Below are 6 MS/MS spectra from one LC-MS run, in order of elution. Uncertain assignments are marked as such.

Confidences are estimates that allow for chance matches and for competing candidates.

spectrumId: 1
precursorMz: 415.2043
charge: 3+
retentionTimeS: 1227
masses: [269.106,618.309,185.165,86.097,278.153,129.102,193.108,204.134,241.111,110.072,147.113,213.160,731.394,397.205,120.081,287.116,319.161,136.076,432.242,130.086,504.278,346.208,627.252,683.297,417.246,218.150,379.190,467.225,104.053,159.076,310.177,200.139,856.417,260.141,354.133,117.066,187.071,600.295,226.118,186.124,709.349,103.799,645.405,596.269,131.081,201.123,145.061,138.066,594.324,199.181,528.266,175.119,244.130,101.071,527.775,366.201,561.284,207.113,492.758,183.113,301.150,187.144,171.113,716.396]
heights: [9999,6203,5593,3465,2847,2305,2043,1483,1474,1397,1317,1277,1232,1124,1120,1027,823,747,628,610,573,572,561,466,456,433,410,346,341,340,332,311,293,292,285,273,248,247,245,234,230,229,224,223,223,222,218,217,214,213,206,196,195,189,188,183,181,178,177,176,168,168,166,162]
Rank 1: SGDKFN[Deamidated]GNLYK (fairly confident)
Peak assignments: {"imm. L/I": 86.097, "y1-H2O": 129.102, "y1": 147.113, "imm. F": 120.081, "imm. Y": 136.076, "y1-NH3": 130.086, "y2": 310.177, "y7": 856.417, "a2": 117.066, "y6": 709.349, "b2": 145.061, "y5": 594.324, "y8^2": 492.758}
Probably mixed in: DTHLC[Carbamidomethyl]ISAGAAK, charge 3, m/z 415.21; its peaks: y2 218.150, y4 346.208, y5 417.246, b4 467.225, y6 504.278, b5 627.252

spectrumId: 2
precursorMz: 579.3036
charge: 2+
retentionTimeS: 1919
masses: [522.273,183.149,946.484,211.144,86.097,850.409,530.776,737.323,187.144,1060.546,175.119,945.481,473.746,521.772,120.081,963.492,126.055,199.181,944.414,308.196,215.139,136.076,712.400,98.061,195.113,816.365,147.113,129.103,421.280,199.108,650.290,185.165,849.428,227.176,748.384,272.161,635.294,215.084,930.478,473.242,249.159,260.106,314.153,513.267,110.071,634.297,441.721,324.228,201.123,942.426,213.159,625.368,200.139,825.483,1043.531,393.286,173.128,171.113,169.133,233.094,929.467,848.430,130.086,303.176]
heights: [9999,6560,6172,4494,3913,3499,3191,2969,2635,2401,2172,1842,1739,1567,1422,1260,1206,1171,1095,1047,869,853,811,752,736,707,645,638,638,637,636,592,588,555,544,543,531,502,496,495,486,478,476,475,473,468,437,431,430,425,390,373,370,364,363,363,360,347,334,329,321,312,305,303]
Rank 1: PPIISQMTDR (confident)
Peak assignments: {"int PI-CO": 183.149, "int PI": 211.144, "imm. L/I": 86.097, "y7": 850.409, "y9^2": 530.776, "y6": 737.323, "y9": 1060.546, "y1": 175.119, "y8-H2O": 945.481, "y9-H2O^2": 521.772, "y8": 963.492, "int II-CO": 199.181, "b3": 308.196, "b2": 195.113, "b4": 421.280, "y5": 650.290, "int II": 227.176, "int MT-H2O": 215.084, "y8-H2O^2": 473.242, "int QM": 260.106, "int PII": 324.228, "int IS": 201.123, "a4": 393.286, "int IS-CO": 173.128, "int MT": 233.094}

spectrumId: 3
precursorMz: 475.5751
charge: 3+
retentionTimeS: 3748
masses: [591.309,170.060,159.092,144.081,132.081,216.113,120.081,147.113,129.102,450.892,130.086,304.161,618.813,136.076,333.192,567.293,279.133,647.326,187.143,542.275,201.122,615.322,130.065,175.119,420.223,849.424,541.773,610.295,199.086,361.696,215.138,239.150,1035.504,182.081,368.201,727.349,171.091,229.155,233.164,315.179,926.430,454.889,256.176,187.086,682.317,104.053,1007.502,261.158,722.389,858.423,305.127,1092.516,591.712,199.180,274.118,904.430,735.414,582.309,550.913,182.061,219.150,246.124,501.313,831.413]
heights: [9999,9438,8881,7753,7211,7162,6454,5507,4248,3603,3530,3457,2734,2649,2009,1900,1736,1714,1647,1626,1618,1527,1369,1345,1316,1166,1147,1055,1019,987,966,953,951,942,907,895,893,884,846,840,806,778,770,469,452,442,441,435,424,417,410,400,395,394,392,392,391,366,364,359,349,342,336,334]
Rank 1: [Carbamidomethyl]-WVRPFDFSWK (leaning)
Peak assignments: {"y9^2": 591.309, "imm. W": 159.092, "a1": 216.113, "imm. F": 120.081, "y1": 147.113, "y1-H2O": 129.102, "y1-NH3": 130.086, "y2": 333.192, "y4": 567.293, "y3": 420.223, "y8^2": 541.773, "a2": 315.179, "y7": 926.430, "int VR": 256.176, "y5": 682.317, "b6": 858.423, "b8": 1092.516, "int SW": 274.118, "y9-H2O^2": 582.309, "int SW-CO": 246.124}

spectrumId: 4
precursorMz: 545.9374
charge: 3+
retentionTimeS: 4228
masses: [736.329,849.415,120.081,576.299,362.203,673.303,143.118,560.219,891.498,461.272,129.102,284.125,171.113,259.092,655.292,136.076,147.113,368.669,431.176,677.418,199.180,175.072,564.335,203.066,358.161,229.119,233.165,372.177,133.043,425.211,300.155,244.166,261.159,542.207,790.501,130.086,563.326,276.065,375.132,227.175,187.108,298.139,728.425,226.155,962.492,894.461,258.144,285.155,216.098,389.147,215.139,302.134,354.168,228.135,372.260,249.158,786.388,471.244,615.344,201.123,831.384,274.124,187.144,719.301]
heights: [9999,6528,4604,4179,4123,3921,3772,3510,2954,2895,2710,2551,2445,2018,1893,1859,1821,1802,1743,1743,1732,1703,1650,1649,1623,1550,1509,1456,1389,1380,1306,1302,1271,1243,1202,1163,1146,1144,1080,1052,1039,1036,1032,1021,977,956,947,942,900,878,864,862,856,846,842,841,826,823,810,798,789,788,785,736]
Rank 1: DSVEELILC[Carbamidomethyl]DVSQK via the M+1 peak (confident)
Peak assignments: {"y6": 736.329, "y7": 849.415, "y5": 576.299, "y3": 362.203, "b6": 673.303, "b5": 560.219, "y4": 461.272, "y1-H2O": 129.102, "b3-H2O": 284.125, "int EE": 259.092, "b6-H2O": 655.292, "y1": 147.113, "y6^2": 368.669, "b4": 431.176, "int LI-CO": 199.180, "a2": 175.072, "b2": 203.066, "int VEE": 358.161, "int VE": 229.119, "int EEL": 372.177, "imm. C(cam)": 133.043, "y7^2": 425.211, "b5-H2O": 542.207, "y1-NH3": 130.086, "int C[Carbamidomethyl]D": 276.065, "int C[Carbamidomethyl]DV": 375.132, "int LI": 227.175, "int SV": 187.108, "y8": 962.492, "y2-NH3": 258.144, "int SQ": 216.098, "int LC[Carbamidomethyl]D": 389.147, "b3": 302.134, "int EEL-H2O": 354.168, "b7": 786.388, "int VEEL": 471.244, "int VE-CO": 201.123, "int LC[Carbamidomethyl]": 274.124, "y6-NH3": 719.301}

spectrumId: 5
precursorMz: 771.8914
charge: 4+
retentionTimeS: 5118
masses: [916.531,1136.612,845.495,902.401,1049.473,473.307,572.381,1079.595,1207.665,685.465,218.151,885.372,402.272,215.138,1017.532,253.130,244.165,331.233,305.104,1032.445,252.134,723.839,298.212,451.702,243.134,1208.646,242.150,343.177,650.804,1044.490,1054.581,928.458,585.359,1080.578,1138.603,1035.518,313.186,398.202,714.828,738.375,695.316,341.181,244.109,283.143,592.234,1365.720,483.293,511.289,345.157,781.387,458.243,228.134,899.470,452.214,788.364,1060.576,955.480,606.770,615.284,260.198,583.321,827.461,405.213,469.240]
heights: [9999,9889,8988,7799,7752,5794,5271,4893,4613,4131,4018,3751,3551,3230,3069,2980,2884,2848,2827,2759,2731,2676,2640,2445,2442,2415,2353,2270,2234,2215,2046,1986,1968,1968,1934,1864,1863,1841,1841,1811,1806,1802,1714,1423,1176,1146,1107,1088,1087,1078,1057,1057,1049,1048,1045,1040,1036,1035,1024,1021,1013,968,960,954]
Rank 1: IAIC[Carbamidomethyl]SENNFPTAAGLASSAAGYAC[Carbamidomethyl]LVAALAK via the M+2 peak (confident)
Peak assignments: {"y9": 916.531, "y11": 1136.612, "y8": 845.495, "b8": 902.401, "b9": 1049.473, "y5": 473.307, "y6": 572.381, "y10": 1079.595, "y12": 1207.665, "y7": 685.465, "y2": 218.151, "b8-NH3": 885.372, "y4": 402.272, "y22^2": 1017.532, "y3": 331.233, "b9-NH3": 1032.445, "b3": 298.212, "int AGL": 242.150, "int AAGL": 313.186, "int PTAAG": 398.202, "int PTAA": 341.181, "y14": 1365.720, "int PTAAGL": 511.289, "int AIC[Carbamidomethyl]": 345.157, "b4": 458.243, "b7": 788.364}

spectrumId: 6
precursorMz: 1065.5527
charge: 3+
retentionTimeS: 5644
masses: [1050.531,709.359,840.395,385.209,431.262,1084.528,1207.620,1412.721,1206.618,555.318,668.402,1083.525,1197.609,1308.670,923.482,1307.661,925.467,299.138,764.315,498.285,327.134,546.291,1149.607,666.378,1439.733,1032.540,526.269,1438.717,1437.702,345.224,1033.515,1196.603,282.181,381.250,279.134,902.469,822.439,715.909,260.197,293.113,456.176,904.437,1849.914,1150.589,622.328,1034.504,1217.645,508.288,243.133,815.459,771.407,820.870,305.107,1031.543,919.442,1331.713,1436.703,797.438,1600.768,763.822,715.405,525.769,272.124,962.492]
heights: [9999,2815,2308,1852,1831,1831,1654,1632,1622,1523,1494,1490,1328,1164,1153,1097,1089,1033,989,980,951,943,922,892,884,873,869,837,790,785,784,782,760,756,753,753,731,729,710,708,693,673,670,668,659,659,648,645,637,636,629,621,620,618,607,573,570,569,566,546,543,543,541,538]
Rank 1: LAAEIGIFSFPALVYYETGVPIMYDGNLK via the M+3 peak (confident)
Peak assignments: {"y9": 1050.531, "y6": 709.359, "y7": 840.395, "b4": 385.209, "y4": 431.262, "y11 isotope": 1207.620, "y11": 1206.618, "b6": 555.318, "b7": 668.402, "y12 isotope": 1308.670, "y12": 1307.661, "int YY-CO": 299.138, "b5": 498.285, "int YY": 327.134, "y5": 546.291, "y10": 1149.607, "b10-H2O isotope": 1032.540, "y9^2 isotope": 526.269, "y13 2nd isotope": 1438.717, "y13 isotope": 1437.702, "y9-NH3": 1033.515, "int PAL": 282.181, "int PALV": 381.250, "y2": 260.197, "int YE": 293.113, "int YYE": 456.176, "b12": 1217.645, "int EI": 243.133, "b8": 815.459, "b10-H2O": 1031.543, "y13": 1436.703, "y9^2": 525.769, "int AAE": 272.124}

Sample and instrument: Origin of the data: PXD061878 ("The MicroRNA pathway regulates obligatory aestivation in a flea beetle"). organism=Psylliodes chrysocephalus. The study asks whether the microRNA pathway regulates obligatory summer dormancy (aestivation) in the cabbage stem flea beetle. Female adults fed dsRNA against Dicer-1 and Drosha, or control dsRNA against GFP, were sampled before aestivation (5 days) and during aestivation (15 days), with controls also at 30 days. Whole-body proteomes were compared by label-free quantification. Sample conditions: material: whole body, adult females (pool of 4). Cleavage enzyme: trypsin. Acquisition details: instrument Q Exactive, fragmentation HCD.